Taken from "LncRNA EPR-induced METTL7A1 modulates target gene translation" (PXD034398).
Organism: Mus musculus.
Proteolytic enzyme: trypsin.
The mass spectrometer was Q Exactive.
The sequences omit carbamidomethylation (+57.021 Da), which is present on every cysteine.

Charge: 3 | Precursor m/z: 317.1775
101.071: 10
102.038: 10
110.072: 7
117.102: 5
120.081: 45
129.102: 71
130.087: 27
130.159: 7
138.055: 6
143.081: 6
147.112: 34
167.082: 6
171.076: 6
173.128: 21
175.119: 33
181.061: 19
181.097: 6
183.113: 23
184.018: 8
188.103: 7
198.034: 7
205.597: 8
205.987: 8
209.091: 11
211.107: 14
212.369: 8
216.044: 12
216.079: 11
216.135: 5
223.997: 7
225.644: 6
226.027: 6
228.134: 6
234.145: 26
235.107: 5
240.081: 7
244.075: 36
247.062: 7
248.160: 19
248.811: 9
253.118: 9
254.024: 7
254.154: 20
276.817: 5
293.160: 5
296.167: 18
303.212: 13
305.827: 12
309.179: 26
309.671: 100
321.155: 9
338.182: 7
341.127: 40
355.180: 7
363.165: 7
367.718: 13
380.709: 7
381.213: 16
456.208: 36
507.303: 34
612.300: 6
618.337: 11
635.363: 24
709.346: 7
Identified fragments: y1 +R at 175.119; y2 +K at 303.212; y3²⁺ +F at 225.644; y4 +G at 507.303; y4²⁺ at 254.154; y5 +Q at 635.363; y6²⁺ +V at 367.718; y5-NH3 at 618.337; y5-NH3²⁺ at 309.671; a2 at 188.103; imm(Q) at 101.071; imm(F) at 120.081
Peptide candidates:
  NTVQGFKR 99%
Modifications: none | Mass error: -3.6 ppm | Species: Mus musculus